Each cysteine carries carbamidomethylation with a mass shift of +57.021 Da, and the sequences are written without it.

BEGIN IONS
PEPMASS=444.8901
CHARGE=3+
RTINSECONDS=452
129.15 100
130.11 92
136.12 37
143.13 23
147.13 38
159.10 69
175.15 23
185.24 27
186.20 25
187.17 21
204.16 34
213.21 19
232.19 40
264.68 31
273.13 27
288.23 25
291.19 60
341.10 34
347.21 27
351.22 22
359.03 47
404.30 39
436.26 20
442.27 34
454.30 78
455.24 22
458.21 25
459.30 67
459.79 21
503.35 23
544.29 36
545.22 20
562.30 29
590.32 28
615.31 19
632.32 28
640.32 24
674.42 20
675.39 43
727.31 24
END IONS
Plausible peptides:
  KEEWQNNGSLK, 0.99
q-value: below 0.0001
Protein match: Shwachman-Bodian-Diamond syndrome protein (Nmar_0430, A9A5C7)
Location: 187-197
Protein's organism: Nitrosopumilus maritimus
Observed mass: 1331.648 Da
Annotation: 147.13 y1, 347.21 y3, 404.30 y4, 632.32 y6, 351.22 b5^2, 129.15 y1-H2O, 359.03 a3, 159.10 immonium W

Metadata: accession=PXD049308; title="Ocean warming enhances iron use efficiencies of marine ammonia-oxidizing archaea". The sample was obtained from Nitrosopumilus maritimus SCM1. Experimental condition: strain: SCM1; material: whole cells; medium: trace metal clean medium with 1 mM ammonia. Proteins were digested with trypsin. The experiment used Orbitrap Fusion as its mass spectrometer. Fragment tolerance: 0.5 m/z.